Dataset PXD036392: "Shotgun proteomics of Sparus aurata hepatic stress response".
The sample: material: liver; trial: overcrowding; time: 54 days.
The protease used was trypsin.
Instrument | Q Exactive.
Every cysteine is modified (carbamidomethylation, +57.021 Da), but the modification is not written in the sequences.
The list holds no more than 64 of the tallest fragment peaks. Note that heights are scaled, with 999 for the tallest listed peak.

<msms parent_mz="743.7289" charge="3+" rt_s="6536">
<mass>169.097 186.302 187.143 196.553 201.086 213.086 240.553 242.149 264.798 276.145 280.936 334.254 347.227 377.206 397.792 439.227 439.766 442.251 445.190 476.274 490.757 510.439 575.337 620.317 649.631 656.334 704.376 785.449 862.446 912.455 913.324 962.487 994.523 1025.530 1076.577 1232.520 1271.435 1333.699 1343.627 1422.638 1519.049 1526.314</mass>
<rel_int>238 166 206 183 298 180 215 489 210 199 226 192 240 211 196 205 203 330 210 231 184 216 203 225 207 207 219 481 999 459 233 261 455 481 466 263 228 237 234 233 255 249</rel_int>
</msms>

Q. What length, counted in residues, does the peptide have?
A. A total of 19 residues.

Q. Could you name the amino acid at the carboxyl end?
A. Lysine, symbol K.

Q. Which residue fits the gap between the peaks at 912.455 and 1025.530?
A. The observed gap, 113.075, agrees with the residue mass of leucine or isoleucine (L/I), 113.084.

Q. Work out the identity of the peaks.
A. 242.149 b2; 347.227 y3; 445.190 int(EVES); 476.274 y4; 575.337 y5; 704.376 y6; 862.446 y8; 912.455 b7; 994.523 y17^2; 1025.530 b8; 1076.577 y10

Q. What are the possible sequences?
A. LQQQEREIQTLSAEVESLK
Probability: 99%

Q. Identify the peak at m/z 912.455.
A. m/z: 912.455 | Ion: b7 | Description: the first 7 residues (LQQQERE), charge 1+

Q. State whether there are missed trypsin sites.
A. Number missed: 1, directly after R6.

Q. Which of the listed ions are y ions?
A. y3, y4, y5, y6, y8, y10 and y17.